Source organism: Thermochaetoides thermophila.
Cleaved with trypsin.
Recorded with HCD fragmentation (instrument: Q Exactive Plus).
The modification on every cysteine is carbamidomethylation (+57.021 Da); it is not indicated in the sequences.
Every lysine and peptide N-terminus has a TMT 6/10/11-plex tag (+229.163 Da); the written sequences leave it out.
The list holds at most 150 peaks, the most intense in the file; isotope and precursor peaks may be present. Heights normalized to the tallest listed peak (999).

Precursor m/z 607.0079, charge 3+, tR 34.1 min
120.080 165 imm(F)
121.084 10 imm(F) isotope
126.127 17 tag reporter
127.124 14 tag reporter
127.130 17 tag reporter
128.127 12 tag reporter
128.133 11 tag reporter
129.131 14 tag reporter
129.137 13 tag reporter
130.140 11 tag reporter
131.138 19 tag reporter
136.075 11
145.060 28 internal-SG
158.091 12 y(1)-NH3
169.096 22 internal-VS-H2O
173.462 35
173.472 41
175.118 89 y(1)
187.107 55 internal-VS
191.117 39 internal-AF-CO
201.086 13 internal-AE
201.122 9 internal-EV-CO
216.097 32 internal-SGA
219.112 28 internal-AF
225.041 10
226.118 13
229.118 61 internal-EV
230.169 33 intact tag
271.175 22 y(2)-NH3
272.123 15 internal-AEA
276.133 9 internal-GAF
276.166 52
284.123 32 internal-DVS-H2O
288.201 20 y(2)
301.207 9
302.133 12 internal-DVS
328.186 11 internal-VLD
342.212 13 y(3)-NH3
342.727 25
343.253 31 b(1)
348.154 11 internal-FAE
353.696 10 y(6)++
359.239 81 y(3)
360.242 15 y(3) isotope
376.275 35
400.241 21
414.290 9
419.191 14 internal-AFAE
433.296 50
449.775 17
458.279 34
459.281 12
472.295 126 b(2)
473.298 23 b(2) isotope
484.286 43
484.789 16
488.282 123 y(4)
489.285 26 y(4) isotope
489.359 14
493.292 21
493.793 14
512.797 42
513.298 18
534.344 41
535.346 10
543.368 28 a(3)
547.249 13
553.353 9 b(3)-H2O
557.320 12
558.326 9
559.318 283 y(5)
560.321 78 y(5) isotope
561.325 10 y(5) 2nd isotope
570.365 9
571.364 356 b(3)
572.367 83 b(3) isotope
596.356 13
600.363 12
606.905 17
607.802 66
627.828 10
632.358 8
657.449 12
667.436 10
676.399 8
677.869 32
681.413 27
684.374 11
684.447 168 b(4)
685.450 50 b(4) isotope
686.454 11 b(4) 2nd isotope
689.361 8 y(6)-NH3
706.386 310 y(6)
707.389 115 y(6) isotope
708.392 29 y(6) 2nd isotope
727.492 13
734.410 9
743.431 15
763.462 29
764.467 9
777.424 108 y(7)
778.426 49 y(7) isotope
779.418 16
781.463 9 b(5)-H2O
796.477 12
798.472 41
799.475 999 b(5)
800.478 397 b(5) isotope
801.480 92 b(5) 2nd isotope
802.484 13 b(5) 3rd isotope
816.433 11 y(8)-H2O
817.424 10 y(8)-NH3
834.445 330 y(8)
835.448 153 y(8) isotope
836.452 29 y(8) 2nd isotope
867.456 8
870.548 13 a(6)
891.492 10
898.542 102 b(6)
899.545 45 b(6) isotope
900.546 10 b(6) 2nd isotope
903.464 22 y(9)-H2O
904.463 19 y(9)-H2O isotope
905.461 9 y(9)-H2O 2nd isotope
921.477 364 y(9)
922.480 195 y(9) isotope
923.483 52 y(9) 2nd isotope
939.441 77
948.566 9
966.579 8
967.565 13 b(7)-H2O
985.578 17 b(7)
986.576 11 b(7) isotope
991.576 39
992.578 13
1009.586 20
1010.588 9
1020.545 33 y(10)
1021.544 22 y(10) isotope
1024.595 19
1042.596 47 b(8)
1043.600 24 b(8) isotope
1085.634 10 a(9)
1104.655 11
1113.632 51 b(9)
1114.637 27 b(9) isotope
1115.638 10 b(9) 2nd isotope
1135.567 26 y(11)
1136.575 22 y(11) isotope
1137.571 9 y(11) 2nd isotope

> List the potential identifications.
LEVLDVSGAFAEAIR
Certainty: 99%